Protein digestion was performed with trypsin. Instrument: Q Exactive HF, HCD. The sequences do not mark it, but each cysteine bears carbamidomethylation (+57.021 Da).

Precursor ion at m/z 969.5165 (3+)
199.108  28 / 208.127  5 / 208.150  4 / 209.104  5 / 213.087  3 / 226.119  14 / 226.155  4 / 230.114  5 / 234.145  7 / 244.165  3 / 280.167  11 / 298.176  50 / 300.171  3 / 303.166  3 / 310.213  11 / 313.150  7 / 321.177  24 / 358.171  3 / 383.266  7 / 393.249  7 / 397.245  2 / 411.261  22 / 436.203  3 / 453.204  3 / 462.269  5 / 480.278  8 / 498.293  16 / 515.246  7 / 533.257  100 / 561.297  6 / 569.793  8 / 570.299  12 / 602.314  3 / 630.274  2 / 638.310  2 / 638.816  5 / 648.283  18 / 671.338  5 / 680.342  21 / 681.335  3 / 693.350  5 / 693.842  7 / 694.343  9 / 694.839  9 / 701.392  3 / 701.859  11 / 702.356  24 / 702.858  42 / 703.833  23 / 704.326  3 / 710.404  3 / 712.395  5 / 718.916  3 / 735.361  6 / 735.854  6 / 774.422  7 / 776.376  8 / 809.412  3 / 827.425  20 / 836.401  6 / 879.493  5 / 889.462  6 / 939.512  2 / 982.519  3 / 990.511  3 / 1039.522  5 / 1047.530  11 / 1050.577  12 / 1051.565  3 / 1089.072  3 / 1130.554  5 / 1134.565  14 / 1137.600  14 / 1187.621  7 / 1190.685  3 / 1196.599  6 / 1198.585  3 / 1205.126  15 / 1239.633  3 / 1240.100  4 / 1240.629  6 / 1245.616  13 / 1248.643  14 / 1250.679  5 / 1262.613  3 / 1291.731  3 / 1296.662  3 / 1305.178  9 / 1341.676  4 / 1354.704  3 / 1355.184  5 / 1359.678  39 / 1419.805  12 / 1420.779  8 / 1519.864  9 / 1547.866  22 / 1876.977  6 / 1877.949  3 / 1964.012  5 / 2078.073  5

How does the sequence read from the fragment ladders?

From precursor m/z 969.5165 and charge 3+, the neutral mass comes to 2905.528 Da.

Series: y; read from: C-terminus; start: water plus a proton (19.018):
y2 234.145: +215.127 = a gap (could be K + S, in either order)
y3 321.177: +87.032 = S
y4 436.203: +115.026 = D
y5 533.257: +97.054 = P
y6 648.283: +115.026 = D
y7 776.376: +128.093 = K
y8 889.462: +113.086 = L/I
y9 990.511: +101.049 = T
y10 1047.530: +57.019 = G
y11 1134.565: +87.035 = S
y12 1262.613: +128.048 = Q
y13 1359.678: +97.065 = P
The whole peptide (MH+) lies 1546.86 above the last y ion, matching a gap of unknown composition

Reading the b ions from the N-terminus, with a proton (1.007) as the start:
b2 199.108: +198.101 = a gap (could be P + T, in either order)
b3 298.176: +99.068 = V
b4 411.261: +113.085 = L/I
b5 498.293: +87.032 = S
b 879.493: +381.200 = a gap of unknown composition
b 1190.685: +311.192 = a gap of unknown composition
b 1291.731: +101.046 = T
b 1419.805: +128.074 = Q
b 1547.866: +128.061 = Q

From these steps alone: [198.101 Da]VLS[381.200 Da][311.192 Da]TQQPQSGTLKDPDS[215.127 Da]. Read L as L or I.

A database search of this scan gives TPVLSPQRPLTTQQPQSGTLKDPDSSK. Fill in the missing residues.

198.101 = TP (calculated 198.100)
381.200 = PQR (calculated 381.212)
311.192 = PLT (calculated 311.185)
215.127 = SK (calculated 215.127)
The whole peptide comes to 2905.515 Da, against 2905.528 measured.

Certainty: very strong, 99%
Ions assigned: y2 234.145, y3 321.177, y4 436.203, y5 533.257, y6 648.283, y7 776.376, y8 889.462, y9 990.511, y10 1047.530, y11 1134.565, y12 1262.613, y13 1359.678, y13(2+) 680.342, y22(2+) 1205.126, y23(2+) 1248.643, y24(2+) 1305.178, y25(2+) 1354.704, b2 199.108, b3 298.176, b4 411.261, b5 498.293, b8 879.493, b11 1190.685, b12 1291.731, b13 1419.805, b13(2+) 710.404, b14 1547.866, b14(2+) 774.422, y3-H2O 303.166, y5-H2O 515.246, y6-H2O 630.274, y13-H2O 1341.676, y13-H2O(2+) 671.338, y14-H2O(2+) 735.361, y14-NH3(2+) 735.854, y22-NH3(2+) 1196.599, y23-H2O(2+) 1239.633, y24-NH3(2+) 1296.662, b3-H2O 280.167, b4-H2O 393.249, b5-H2O 480.278, b13-H2O(2+) 701.392, a4 383.266, a14 1519.864, int. DP 213.087, int. PQ 226.119, int. TQ 230.114, int. PVL 310.213, int. SPQ 313.150, int. TQQ 358.171, int. PVLS 397.245